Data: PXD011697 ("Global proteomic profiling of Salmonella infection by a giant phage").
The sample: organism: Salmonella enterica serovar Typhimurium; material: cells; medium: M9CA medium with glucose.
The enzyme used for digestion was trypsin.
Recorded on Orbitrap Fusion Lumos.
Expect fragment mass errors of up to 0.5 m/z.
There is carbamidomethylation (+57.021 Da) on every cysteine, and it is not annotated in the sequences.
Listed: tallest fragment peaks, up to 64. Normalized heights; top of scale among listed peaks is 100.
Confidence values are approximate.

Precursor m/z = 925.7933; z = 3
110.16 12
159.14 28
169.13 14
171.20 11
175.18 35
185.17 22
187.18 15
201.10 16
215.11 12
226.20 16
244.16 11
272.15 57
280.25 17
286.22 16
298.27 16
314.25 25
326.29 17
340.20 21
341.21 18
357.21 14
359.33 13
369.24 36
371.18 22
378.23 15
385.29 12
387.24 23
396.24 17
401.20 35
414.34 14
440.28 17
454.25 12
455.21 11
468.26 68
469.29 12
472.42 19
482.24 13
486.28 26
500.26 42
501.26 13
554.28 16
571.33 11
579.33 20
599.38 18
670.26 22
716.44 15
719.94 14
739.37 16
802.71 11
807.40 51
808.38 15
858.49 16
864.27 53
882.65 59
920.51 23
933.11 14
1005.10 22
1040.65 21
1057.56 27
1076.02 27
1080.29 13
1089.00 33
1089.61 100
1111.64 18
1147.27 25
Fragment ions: y1 +R = 175.18; y3 +GH = 369.24; y3++ = 185.17; y4 +V = 468.26; y6 +SD = 670.26; y7 +H = 807.40; y8 +I = 920.51; y9 +H = 1057.56; y12++ +FAY = 719.94; y15++ +PLD = 882.65; y16++ +T = 933.11; y18++ +GS = 1005.10; y19++ +A = 1040.65; y20++ +P = 1089.00; b3 +GDV = 272.15; b4 +V = 371.18; b5 +D = 486.28; b6 +L = 599.38; a3 = 244.16; a6 = 571.33; imm. H = 110.16; y4 M+1 = 469.29; y7 M+1 = 808.38
Suggested sequence: GDVVDLPAGSTPLDFAYHIHSDVGHR
Confidence in the match: 0.90
Alternative assignments: nothing close
Modifications: none
Calculated mass: 2774.3412 Da
Mass error: +6.1 ppm
Intensity explained: 43%
Bond coverage: 16 of 25
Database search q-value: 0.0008
Neutral mass: 2774.358 Da